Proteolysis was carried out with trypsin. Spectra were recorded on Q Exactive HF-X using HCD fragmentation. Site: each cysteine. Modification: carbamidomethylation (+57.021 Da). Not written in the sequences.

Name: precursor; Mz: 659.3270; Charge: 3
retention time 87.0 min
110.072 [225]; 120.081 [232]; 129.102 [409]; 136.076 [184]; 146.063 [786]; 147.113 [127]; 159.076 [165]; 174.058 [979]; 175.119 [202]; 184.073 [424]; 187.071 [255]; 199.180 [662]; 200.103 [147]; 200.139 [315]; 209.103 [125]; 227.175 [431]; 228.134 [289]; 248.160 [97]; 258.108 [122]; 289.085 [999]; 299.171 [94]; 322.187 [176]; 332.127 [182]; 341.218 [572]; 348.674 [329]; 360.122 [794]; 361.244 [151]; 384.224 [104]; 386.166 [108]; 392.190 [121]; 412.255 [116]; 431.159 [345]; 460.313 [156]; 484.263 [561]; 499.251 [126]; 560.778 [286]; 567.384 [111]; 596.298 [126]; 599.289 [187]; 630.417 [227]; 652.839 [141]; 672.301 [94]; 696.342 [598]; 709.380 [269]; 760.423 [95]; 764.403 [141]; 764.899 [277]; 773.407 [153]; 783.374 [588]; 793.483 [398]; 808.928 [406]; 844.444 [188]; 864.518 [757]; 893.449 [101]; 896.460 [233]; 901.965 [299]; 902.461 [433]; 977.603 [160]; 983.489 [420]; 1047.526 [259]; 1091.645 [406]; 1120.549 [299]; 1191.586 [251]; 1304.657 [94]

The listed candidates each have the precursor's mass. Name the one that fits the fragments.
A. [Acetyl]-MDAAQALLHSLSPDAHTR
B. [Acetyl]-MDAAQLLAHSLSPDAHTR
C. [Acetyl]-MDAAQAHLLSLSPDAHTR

Selected: B, [Acetyl]-MDAAQLLAHSLSPDAHTR.

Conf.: very strong, 99%
Fragment annotation: 175.119 [y1 +R] | 484.263 [y4 +AHT] | 599.289 [y5 +D] | 696.342 [y6 +P] | 348.674 [y6(2+)] | 783.374 [y7 +S] | 392.190 [y7(2+)] | 896.460 [y8 +L] | 983.489 [y9 +S] | 1120.549 [y10 +H] | 560.778 [y10(2+)] | 1191.586 [y11 +A] | 596.298 [y11(2+)] | 652.839 [y12(2+) +L] | 709.380 [y13(2+) +L] | 773.407 [y14(2+) +Q] | 808.928 [y15(2+) +A] | 844.444 [y16(2+) +A] | 901.965 [y17(2+) +D] | 174.058 [b1 +[Acetyl]-M] | 289.085 [b2 +D] | 360.122 [b3 +A] | 431.159 [b4 +A] | 672.301 [b6 +QL] | 764.403 [y14-H2O(2+)] | 764.899 [y14-NH3(2+)] | 893.449 [y17-NH3(2+)] | 146.063 [a1] | 332.127 [a3] | 159.076 [DA-CO internal] | 187.071 [DA internal] | 199.180 [LL-CO internal] | 200.103 [AQ internal] | 209.103 [AH internal] | 227.175 [LL internal] | 258.108 [DAA internal] | 322.187 [LAH internal] | 384.224 [AAQL internal] | 386.166 [DAAQ internal] | 110.072 [imm. H] | 902.461 [y17(2+) isotope]